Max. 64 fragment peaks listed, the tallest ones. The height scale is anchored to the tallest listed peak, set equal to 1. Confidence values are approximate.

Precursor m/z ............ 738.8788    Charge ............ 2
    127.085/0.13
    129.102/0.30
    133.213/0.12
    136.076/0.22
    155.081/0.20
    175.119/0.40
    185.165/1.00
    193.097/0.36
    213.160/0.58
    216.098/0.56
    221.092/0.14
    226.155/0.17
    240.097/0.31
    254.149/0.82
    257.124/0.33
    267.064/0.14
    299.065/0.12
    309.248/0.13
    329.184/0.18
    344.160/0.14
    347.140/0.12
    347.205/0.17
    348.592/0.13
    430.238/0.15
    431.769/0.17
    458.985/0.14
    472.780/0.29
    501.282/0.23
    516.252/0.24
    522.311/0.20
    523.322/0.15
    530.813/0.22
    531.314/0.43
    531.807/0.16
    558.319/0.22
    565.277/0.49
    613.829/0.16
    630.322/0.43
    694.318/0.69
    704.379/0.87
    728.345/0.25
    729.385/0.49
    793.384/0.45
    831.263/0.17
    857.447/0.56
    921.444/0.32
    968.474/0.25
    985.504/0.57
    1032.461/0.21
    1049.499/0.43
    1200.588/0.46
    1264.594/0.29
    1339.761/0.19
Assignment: VLSQQQVEAM[Oxidation]ATR
Estimated confidence: high
Not ruled out: none
Modified residues: oxidation on M10
Molecular formula: C60H105N19O22S
Matched intensity: 47%
Protein: PCI domain-containing protein (PTSG_12378, F2UDD9)
Species: Salpingoeca rosetta
Neutral mass: 1475.743 Da
Order not fixed by the main ion series: V1-L2, S3-Q4, A9-M10, A11-T12
Peak labels: 175.119: y1, 185.165: a2, 213.160: b2, 329.184: internal-LSQ, 347.205: y3, 430.238: y4-CH4SO, 516.252: y9-H2O²⁺, 565.277: y5, 630.322: y6-CH4SO, 694.318: y6, 729.385: y7-CH4SO, 793.384: y7, 857.447: y8-CH4SO, 921.444: y8, 985.504: y9-CH4SO, 1049.499: y9, 1200.588: y11-CH4SO, 1264.594: y11

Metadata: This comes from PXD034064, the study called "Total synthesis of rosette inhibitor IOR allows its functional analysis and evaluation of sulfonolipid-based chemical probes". Protein cleavage by trypsin.